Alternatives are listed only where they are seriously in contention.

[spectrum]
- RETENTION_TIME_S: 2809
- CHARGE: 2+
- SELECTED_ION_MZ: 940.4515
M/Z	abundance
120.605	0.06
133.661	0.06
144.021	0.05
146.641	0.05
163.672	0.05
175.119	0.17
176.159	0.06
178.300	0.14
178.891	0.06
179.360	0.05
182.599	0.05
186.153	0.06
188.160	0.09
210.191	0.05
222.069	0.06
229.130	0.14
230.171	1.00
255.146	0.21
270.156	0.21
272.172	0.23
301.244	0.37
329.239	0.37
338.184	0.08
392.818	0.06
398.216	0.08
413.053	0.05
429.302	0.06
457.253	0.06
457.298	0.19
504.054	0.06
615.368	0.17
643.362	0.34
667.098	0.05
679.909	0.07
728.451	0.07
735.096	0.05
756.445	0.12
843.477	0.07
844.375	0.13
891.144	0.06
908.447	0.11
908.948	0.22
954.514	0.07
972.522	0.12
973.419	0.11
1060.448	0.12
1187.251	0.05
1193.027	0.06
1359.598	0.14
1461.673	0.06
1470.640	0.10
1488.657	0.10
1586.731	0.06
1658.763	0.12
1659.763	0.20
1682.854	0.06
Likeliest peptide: [TMT6plex]-VQGELSESNC[Carbamidomethyl]GAM[Oxidation]PR
Chance of being right: 0.99
Elemental formula: C72[13C]4H127N22[15N]O28S2
Mass error: +6.3 ppm
Taxon: Mus musculus
Observed mass: 1878.888 Da
Order not fixed by the main ion series: G3-E4, S8-A12
Matched peaks:
230.171 → cleaved tag
301.244 → a1
329.239 → b1
643.362 → b4
272.172 → y2
908.948 → parent-CH4SO²⁺ isotope
255.146 → y2-NH3
457.298 → b2
615.368 → a4
175.119 → y1
1359.598 → y13-CH4SO
844.375 → y8-CH4SO
756.445 → b5
972.522 → b7
1060.448 → y10-CH4SO
908.447 → parent-CH4SO²⁺
973.419 → y9-CH4SO
843.477 → b6
728.451 → a5
954.514 → b7-H2O
1461.673 → b12
429.302 → a2

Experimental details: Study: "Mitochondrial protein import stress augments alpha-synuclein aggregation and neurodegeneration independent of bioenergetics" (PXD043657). The biological material was derived from Mus musculus. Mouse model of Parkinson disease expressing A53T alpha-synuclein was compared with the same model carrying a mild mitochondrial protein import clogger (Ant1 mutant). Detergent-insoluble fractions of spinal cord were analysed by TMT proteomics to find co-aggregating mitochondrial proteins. Digestion: trypsin. The data come from Orbitrap Fusion Lumos.